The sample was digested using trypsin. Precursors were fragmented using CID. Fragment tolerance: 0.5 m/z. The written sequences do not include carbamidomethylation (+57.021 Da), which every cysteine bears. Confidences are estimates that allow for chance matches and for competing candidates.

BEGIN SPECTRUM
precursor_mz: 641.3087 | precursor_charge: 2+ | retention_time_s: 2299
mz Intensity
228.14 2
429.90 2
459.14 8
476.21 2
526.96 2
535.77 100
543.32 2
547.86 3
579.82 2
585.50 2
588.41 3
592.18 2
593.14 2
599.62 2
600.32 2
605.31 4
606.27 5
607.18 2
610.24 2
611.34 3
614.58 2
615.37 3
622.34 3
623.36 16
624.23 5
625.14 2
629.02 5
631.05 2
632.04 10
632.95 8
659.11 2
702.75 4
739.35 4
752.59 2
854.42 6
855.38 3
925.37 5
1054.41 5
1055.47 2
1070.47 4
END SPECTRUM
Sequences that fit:
1. INEADGAFYGPK	probable, 90%
Modified residues: none | Formula: C58H84N14O19 | Calculated monoisotopic mass: 1280.6037 Da | Bonds covered: 6 of 11 | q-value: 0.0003 | Precursor neutral mass: 1280.603 Da | Stretches of unproven order: I1-N2, F8-K12
Fragment assignments:
228.14 b2
543.32 b5
600.32 b6
611.34 y5
632.04 p-H2O^2
739.35 y7
854.42 y8
855.38 y8 13C
925.37 y9
1054.41 y10
1055.47 y10 13C